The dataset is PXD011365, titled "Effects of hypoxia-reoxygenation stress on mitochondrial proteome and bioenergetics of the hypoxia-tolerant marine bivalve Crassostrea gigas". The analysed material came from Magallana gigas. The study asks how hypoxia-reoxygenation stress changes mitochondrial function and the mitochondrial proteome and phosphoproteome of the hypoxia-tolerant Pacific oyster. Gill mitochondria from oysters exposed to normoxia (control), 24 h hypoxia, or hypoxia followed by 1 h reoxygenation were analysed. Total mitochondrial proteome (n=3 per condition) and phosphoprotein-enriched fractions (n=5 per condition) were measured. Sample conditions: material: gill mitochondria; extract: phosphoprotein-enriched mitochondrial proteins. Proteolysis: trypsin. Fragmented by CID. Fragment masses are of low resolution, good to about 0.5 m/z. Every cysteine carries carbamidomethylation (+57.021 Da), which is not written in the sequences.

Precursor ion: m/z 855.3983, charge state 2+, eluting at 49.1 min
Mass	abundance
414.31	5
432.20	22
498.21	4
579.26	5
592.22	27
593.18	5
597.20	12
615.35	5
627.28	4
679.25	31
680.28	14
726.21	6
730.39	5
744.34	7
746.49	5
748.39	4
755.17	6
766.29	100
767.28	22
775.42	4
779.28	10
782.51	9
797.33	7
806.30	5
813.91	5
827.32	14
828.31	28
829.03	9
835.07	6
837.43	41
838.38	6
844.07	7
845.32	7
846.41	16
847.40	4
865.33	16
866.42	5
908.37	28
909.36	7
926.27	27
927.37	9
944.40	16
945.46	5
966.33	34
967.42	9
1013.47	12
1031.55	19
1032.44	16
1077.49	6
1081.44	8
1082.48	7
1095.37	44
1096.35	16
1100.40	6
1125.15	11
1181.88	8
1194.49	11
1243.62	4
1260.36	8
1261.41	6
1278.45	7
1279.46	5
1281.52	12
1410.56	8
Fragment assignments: {"432.20": "y4", "592.22": "y5", "679.25": "y6", "766.29": "y7", "865.33": "y8", "966.33": "y9", "1095.37": "y10", "1194.49": "y11", "1281.52": "y12", "1410.56": "y13", "615.35": "b6", "744.34": "b7", "845.32": "b8", "944.40": "b9", "1031.55": "b10", "1278.45": "b12", "1077.49": "y10-18", "498.21": "b5-18", "597.20": "b6-18", "726.21": "b7-18", "827.32": "b8-18", "1013.47": "b10-18", "1100.40": "b11-18", "846.41": "parent-18^2+", "593.18": "y5 iso1", "680.28": "y6 iso1", "767.28": "y7 iso1", "866.42": "y8 iso1", "945.46": "b9 iso1", "967.42": "y9 iso1", "1096.35": "y10 iso1", "1279.46": "b12 iso1"}
Candidate sequences: {"EAVESVETVSSCPTSK": "very strong, 99%"}
Theoretical neutral mass: 1708.7825 Da; Precursor mass error: -0.3 ppm; Bond coverage: 10 of 15; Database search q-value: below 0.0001; Source protein: Chitin-binding type-2 domain-containing protein (A0A8W8JGN3); Residues: 28-43; Species: Magallana gigas; Precursor neutral mass: 1708.782 Da; Order not shown by the fragments: E1-V3, P13-K16